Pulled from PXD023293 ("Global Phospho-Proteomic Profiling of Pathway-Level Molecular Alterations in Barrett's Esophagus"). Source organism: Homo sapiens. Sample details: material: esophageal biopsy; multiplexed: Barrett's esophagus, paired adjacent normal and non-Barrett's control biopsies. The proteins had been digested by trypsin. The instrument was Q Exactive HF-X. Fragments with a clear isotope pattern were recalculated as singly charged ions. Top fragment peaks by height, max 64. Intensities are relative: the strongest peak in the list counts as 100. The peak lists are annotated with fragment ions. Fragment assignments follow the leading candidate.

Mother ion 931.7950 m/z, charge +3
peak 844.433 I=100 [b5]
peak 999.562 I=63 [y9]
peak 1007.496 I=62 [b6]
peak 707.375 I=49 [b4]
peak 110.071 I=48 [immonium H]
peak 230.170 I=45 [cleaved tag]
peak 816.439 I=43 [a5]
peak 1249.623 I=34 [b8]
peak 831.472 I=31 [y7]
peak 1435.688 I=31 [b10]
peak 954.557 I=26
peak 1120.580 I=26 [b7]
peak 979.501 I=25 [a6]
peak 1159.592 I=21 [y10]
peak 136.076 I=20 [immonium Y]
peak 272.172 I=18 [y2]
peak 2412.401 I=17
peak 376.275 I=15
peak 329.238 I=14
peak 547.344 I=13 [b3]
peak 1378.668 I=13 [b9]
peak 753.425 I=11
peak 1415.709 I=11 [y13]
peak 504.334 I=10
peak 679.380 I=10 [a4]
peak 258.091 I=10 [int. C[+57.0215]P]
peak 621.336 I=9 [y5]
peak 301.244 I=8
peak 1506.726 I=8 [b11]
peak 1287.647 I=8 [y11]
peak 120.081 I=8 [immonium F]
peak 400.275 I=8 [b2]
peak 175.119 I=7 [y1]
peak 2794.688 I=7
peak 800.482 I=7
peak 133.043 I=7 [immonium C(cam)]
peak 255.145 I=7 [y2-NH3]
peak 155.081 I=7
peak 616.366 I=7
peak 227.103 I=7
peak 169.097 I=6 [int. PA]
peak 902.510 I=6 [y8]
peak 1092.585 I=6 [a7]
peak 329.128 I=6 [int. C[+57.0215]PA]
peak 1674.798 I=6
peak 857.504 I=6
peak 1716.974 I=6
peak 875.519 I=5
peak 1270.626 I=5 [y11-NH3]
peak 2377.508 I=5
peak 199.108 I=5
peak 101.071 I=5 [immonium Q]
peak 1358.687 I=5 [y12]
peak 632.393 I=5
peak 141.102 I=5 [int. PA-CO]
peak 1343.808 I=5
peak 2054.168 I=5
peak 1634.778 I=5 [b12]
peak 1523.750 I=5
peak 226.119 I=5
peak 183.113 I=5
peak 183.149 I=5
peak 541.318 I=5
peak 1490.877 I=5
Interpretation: [+229.1629]-GIFC[+57.0215]HYLEEGAQC[+57.0215]PAPLSYVPR
P(correct): 0.99
Also possible: none
Modified residues: a TMT 6/10/11-plex tag on the N-terminus, carbamidomethylation on C4 and carbamidomethylation on C13 | Intensity explained: 79% | Cleavages seen: 17 of 21 | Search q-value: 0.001 | Source protein: UDP-glucuronosyltransferase 1A7 (UGT1A7, Q9HAW7) | Protein's organism: Homo sapiens | Measured neutral mass: 2792.363 Da | Residues whose order the peaks leave open: G1-I2, P16-L17, S18-V20